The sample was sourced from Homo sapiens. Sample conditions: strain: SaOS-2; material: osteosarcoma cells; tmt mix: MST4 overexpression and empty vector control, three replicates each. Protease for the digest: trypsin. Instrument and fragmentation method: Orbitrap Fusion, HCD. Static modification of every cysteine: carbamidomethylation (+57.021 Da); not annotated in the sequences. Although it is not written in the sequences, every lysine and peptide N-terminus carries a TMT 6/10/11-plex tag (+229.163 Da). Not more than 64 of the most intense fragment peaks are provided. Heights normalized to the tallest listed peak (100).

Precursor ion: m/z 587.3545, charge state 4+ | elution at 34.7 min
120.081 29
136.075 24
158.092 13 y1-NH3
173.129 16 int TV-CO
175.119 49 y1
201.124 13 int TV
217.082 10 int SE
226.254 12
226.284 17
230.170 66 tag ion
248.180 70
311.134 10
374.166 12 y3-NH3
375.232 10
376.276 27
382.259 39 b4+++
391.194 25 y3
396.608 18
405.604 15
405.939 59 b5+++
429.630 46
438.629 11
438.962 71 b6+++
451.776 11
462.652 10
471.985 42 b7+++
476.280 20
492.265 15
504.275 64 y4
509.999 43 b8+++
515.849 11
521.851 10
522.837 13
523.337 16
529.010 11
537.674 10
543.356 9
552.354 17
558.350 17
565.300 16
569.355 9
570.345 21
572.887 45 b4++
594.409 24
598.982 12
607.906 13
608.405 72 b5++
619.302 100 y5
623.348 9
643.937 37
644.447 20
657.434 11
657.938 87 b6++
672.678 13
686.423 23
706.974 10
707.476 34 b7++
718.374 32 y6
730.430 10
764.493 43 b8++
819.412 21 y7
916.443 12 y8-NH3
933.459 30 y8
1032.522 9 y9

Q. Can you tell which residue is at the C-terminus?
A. The residue is arginine (R).

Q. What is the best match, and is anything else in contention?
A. KKAEAVVNTVDISER (99%)

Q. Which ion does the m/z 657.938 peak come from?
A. The peak at m/z 657.938 comes from b6++, that is, the first 6 residues (KKAEAV), charge 2+.